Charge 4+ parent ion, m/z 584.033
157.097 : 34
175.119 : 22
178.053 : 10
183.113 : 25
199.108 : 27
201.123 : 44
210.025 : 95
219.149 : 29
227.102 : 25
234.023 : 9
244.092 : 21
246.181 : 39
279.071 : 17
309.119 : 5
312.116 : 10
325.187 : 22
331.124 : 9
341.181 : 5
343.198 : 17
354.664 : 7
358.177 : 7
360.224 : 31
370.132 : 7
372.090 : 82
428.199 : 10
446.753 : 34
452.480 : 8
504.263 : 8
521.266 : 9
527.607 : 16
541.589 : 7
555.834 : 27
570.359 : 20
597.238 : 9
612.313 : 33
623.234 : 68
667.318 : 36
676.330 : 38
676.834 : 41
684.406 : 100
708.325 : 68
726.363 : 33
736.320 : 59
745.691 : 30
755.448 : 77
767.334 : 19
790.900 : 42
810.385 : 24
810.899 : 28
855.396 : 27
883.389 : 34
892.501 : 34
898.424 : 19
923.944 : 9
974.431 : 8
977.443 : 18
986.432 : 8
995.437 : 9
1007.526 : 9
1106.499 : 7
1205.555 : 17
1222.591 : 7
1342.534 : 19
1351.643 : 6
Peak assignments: y2 +VK 246.181 | y3 +N 360.224 | y5 +PL 570.359 | y7 +GG 684.406 | y8 +A 755.448 | y9 +H 892.501 | y9²⁺ 446.753 | y10 +D 1007.526 | y10²⁺ 504.263 | y13 +ESQ 1351.643 | y13²⁺ 676.330 | b2 +VG 157.097 | b4 +SN 358.177 | b6 +E(+21.98)N 623.234 | b7 +I 736.320 | b8 +F 883.389 | y3-NH3 343.198 | y13-H2O²⁺ 667.318 | y15-NH3²⁺ 790.900 | a7 708.325 | a8 855.396 | int. QD 244.092 | int. PLN 325.187 | int. SQD 331.124 | y13²⁺ iso1 676.834
Peptide call: VGSNENIFVESQDHAGGPLNVK and a sodium ion in place of a proton (+21.982 Da), position not fixed by the fragments (90%)

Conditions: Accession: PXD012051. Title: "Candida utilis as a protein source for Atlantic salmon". organism=Salmo salar. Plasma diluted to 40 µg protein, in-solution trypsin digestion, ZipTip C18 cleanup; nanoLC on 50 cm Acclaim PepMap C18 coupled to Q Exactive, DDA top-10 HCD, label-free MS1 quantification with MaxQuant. The sample: material: blood plasma. The protein sample was treated with trypsin for digestion. Mass spectrometer used: Q Exactive.